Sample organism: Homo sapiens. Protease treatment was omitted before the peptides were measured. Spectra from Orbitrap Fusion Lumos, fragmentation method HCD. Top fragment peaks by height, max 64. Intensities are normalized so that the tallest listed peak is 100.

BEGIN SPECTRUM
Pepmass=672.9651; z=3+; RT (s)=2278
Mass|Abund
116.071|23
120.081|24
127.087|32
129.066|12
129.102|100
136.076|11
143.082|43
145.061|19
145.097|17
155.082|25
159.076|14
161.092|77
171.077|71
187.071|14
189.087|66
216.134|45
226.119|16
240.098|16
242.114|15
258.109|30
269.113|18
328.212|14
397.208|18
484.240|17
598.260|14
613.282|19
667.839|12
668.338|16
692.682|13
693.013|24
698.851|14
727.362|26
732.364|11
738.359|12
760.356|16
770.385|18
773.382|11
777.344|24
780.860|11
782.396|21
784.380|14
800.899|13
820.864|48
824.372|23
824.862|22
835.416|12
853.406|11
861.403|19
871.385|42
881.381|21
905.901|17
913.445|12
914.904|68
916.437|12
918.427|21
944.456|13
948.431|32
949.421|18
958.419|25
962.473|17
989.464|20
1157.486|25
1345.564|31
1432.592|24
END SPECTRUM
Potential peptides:
#1 TSSTSYNRGDSTFESKSY (very high)
Monoisotopic mass: 2015.8708 Da
Error: +1.3 ppm
Source protein: Fibrinogen alpha chain (FGA, P02671)
Order not shown by the fragments: Y6-D10, S17-Y18
Labelled peaks:
120.08 imm F
136.08 imm Y
161.09 a2
171.08 b2-H2O
189.09 b2
216.13 int. SK
258.11 b3-H2O
269.11 y2
397.21 y3
484.24 y4
613.28 y5
760.36 y6
777.34 y13++
820.86 y14++
861.40 y7
871.39 y15++
905.90 y16-H2O++
914.90 y16++
948.43 y8
949.42 y17-H2O++
958.42 y17++